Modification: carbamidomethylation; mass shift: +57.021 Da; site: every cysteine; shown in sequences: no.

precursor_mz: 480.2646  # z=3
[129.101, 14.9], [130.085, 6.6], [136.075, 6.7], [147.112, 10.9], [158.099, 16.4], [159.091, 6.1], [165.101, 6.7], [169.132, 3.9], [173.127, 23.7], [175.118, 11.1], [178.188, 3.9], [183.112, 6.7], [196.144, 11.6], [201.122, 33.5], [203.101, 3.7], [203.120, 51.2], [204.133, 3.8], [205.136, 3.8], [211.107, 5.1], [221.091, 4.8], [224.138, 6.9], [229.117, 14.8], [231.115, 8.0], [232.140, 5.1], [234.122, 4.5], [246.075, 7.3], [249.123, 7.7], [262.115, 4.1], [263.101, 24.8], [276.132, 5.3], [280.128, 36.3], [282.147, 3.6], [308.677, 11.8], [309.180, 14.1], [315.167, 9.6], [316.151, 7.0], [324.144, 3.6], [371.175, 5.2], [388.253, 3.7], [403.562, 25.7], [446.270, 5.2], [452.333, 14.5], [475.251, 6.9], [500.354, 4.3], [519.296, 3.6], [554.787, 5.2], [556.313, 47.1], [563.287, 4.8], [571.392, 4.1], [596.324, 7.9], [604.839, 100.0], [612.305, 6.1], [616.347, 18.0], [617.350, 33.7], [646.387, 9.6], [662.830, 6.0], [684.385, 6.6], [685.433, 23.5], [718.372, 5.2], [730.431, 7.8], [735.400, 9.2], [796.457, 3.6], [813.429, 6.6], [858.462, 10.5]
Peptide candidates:
- MVPPRPDSLTGLR [99%]
PTMs: none; Elemental formula: C62H107N19O18S; Precursor mass error: -2.9 ppm; Share of listed intensity explained: 36%; Backbone bonds with an ion: 6 of 12; Protein's organism: Homo sapiens; Precursor neutral mass: 1437.772 Da
Peak labels:
y1 175.118
a2 203.120
b2 231.115
internal DSL 316.151
y11^3+ 403.562
y4 446.270
y10^2+ 556.313
internal PPRPD 563.287
y11-NH3^2+ 596.324
y11^2+ 604.839
y6 646.387
y8 858.462

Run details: Material from Homo sapiens was analysed. Proteins were subjected to digestion with trypsin. Tandem mass spectra were obtained on Orbitrap Fusion Lumos.